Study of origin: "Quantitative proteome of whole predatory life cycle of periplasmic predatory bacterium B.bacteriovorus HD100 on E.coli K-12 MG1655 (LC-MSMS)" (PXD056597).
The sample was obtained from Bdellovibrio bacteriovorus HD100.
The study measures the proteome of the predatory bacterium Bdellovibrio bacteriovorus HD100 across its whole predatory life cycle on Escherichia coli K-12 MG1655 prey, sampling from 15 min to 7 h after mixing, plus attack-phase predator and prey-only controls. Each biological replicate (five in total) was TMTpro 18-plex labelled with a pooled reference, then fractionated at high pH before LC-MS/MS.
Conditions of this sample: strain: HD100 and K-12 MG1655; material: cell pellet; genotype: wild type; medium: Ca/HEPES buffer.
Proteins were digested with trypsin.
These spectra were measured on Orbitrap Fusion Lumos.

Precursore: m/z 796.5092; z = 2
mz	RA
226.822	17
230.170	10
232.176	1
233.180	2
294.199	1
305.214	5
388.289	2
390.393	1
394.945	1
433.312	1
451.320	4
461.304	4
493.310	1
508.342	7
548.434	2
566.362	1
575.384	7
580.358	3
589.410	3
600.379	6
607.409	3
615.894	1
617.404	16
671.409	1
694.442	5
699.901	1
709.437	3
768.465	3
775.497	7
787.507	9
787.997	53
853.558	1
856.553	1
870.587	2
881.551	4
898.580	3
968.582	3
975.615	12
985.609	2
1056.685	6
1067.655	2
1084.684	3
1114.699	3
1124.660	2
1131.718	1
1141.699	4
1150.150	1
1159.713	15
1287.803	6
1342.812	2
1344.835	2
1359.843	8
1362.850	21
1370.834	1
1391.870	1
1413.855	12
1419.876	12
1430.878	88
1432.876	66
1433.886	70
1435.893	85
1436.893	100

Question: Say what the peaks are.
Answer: y(1) +K(+304.21) = 451.320; y(2) +G = 508.342; y(3) +V = 607.409; y(4) +S = 694.442; y(7) +PAI = 975.615; y(8) +R = 1131.718; y(8)++ = 566.362; y(9)++ +V = 615.894; b(2) +(+304.21)-GV = 461.304; b(3) +R = 617.404; b(6) +PAI = 898.580; b(7) +S = 985.609; b(7)++ = 493.310; b(8) +V = 1084.684; b(9) +G = 1141.699; y(8)-NH3 = 1114.699; b(3)-NH3 = 600.379; b(5)-NH3 = 768.465; b(6)-NH3 = 881.551; b(7)-NH3 = 968.582; b(8)-NH3 = 1067.655; a(2) = 433.312; a(3) = 589.410; a(6) = 870.587; a(8) = 1056.685; p-H2O++ = 787.507; p-NH3++ = 787.997; intact tag = 305.214

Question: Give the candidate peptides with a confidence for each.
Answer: (+304.21)-GVRPAISVGK(+304.21)
Estimated probability: 99%
Could also be: nothing close

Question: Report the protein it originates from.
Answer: ATP synthase subunit alpha (atpA, Q6MGM5), residues 354 to 363.

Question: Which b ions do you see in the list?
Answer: b2, b3, b6, b7, b8 and b9.